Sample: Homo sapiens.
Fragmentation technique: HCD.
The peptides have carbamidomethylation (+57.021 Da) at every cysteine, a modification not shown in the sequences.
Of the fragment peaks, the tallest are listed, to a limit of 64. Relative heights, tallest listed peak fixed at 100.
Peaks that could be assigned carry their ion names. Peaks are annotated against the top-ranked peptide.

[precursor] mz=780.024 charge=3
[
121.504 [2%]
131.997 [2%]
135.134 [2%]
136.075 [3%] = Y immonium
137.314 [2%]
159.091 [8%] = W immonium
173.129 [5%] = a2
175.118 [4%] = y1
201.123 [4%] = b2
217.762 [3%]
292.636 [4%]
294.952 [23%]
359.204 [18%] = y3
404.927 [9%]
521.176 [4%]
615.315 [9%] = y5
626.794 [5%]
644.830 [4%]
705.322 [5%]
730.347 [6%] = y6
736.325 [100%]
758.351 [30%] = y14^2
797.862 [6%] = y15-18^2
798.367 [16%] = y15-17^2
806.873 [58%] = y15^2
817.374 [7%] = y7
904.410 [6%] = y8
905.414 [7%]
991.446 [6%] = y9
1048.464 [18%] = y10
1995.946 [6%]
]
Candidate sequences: {"SLSSSTYPPPSWGSSSDQQPSR": 0.99}
Elemental formula: C99H148N28O38
Calculated monoisotopic mass: 2337.0509 Da
Matched intensity: 53%
Source protein: Serine/threonine-protein kinase PAK 5 (PAK5, Q9P286)
Residues: 405-426
Protein's organism: Homo sapiens
Residues the ladder does not order: S1-L2, S3-Y7, P9-W12, P20-S21